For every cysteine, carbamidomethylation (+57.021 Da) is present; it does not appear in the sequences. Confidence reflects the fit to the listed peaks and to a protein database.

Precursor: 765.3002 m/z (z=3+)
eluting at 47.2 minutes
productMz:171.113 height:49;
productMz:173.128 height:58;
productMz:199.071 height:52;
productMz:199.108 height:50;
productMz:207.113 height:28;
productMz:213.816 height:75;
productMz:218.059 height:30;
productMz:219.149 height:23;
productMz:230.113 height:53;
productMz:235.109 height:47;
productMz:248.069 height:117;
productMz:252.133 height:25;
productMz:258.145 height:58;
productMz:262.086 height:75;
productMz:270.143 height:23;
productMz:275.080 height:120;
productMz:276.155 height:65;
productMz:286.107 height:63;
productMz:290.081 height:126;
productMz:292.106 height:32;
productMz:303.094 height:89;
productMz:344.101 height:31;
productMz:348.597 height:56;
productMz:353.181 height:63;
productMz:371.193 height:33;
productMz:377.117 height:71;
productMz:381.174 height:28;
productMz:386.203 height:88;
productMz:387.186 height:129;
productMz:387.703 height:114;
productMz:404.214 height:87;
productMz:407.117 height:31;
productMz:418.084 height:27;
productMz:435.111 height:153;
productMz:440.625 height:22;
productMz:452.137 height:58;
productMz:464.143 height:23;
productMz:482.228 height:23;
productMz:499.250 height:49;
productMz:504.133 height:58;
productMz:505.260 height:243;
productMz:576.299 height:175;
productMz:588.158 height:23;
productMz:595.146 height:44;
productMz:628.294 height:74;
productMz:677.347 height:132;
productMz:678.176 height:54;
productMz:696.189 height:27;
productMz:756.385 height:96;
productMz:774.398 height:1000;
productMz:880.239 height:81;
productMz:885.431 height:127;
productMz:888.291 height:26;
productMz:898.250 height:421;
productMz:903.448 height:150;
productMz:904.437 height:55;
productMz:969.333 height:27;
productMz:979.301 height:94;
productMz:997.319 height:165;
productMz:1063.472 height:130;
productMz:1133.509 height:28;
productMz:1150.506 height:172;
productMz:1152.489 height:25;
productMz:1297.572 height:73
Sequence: CGGCCTSDVFSCEPTATQEK
Chance of being right: 0.99
Lower-ranked matches: none
Molecular formula: C89H140N26O37S4 | Precursor mass error: +1.4 ppm | Matched intensity: 83% | Bond coverage: 16 of 19 | Protein: Platelet-derived growth factor (PDGF) family profile domain-containing protein (DPMN_116218, A0A9D4QTC7) | Position in protein: 110-129 | Protein's organism: Dreissena polymorpha | Observed mass: 2292.879 Da
Fragment matches:
productMz:171.113 height:49 id:int. PT-CO;
productMz:173.128 height:58 id:unknown;
productMz:199.071 height:52 id:unknown;
productMz:199.108 height:50 id:int. PT;
productMz:207.113 height:28 id:int. FS-CO;
productMz:213.816 height:75 id:unknown;
productMz:218.059 height:30 id:b2+;
productMz:219.149 height:23 id:unknown;
productMz:230.113 height:53 id:int. TQ;
productMz:235.109 height:47 id:int. FS;
productMz:248.069 height:117 id:int. SC;
productMz:252.133 height:25 id:int. PTA-H2O;
productMz:258.145 height:58 id:y2-H2O+;
productMz:262.086 height:75 id:int. CT;
productMz:270.143 height:23 id:int. PTA;
productMz:275.080 height:120 id:b3+;
productMz:276.155 height:65 id:y2+;
productMz:286.107 height:63 id:unknown;
productMz:290.081 height:126 id:int. CE;
productMz:292.106 height:32 id:unknown;
productMz:303.094 height:89 id:unknown;
productMz:344.101 height:31 id:unknown;
productMz:348.597 height:56 id:unknown;
productMz:353.181 height:63 id:unknown;
productMz:371.193 height:33 id:int. PTAT;
productMz:377.117 height:71 id:unknown;
productMz:381.174 height:28 id:unknown;
productMz:386.203 height:88 id:y3-H2O+;
productMz:387.186 height:129 id:y3-NH3+;
productMz:387.703 height:114 id:y7++;
productMz:404.214 height:87 id:y3+;
productMz:407.117 height:31 id:a4+;
productMz:418.084 height:27 id:unknown;
productMz:435.111 height:153 id:b4+;
productMz:440.625 height:22 id:unknown;
productMz:452.137 height:58 id:unknown;
productMz:464.143 height:23 id:int. CTSD;
productMz:482.228 height:23 id:unknown;
productMz:499.250 height:49 id:int. PTATQ;
productMz:504.133 height:58 id:unknown;
productMz:505.260 height:243 id:y4+;
productMz:576.299 height:175 id:y5+;
productMz:588.158 height:23 id:unknown;
productMz:595.146 height:44 id:b5+;
productMz:628.294 height:74 id:int. PTATQE;
productMz:677.347 height:132 id:y6+;
productMz:678.176 height:54 id:b6-H2O+;
productMz:696.189 height:27 id:b6+;
productMz:756.385 height:96 id:y7-H2O+;
productMz:774.398 height:1000 id:y7+;
productMz:880.239 height:81 id:b8-H2O+;
productMz:885.431 height:127 id:y8-H2O+;
productMz:888.291 height:26 id:unknown;
productMz:898.250 height:421 id:b8+;
productMz:903.448 height:150 id:y8+;
productMz:904.437 height:55 id:unknown;
productMz:969.333 height:27 id:unknown;
productMz:979.301 height:94 id:b9-H2O+;
productMz:997.319 height:165 id:b9+;
productMz:1063.472 height:130 id:y9+;
productMz:1133.509 height:28 id:unknown;
productMz:1150.506 height:172 id:y10+;
productMz:1152.489 height:25 id:unknown;
productMz:1297.572 height:73 id:y11+

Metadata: Sample origin: Dreissena polymorpha. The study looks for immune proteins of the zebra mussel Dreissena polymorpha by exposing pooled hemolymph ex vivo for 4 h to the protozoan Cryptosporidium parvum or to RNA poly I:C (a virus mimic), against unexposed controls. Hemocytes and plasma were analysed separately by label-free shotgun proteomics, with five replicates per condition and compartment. The peptides result from digestion with trypsin. The spectra were recorded on Q Exactive HF.